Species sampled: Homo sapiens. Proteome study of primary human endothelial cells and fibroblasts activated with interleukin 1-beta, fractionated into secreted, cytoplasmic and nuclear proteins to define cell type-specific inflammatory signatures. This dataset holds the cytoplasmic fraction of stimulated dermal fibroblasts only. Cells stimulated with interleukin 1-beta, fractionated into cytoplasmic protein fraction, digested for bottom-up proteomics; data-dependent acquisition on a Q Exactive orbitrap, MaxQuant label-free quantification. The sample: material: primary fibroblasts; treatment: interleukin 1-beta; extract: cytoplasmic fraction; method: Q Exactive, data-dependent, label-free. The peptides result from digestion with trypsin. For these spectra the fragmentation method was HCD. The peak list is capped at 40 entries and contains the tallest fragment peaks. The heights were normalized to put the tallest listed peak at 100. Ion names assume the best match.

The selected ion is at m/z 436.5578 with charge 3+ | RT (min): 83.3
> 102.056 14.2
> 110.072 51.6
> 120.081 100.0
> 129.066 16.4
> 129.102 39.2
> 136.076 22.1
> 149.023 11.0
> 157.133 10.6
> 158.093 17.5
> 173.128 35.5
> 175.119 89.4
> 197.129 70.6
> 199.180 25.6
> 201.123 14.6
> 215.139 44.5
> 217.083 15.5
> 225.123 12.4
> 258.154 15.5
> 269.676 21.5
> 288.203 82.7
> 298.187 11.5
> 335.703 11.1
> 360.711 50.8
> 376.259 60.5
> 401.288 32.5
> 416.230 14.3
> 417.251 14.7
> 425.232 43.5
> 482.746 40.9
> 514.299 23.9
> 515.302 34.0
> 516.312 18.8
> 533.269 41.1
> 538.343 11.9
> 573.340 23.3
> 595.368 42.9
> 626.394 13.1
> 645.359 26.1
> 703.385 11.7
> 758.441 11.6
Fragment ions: 175.119 [y1 +R] | 288.203 [y2 +L] | 360.711 [y5++ +FRE] | 425.232 [y6++ +E] | 482.746 [y7++ +D] | 533.269 [y8++ +T] | 158.093 [y1-NH3] | 703.385 [y5-NH3] | 416.230 [y6-H2O++] | 225.123 [b2-H2O] | 102.056 [a1] | 215.139 [a2] | 217.083 [int(TD)] | 120.081 [Imm-F]
Interpretation: ELTDEFRELR
Estimated probability: 99%
Could also be: none found
Formula: C56H90N16O20
Theoretical neutral mass: 1306.6517 Da
Error: -0.1 ppm
Species: Homo sapiens
Measured neutral mass: 1306.652 Da
Stretches of unproven order: E1-L2, F6-E8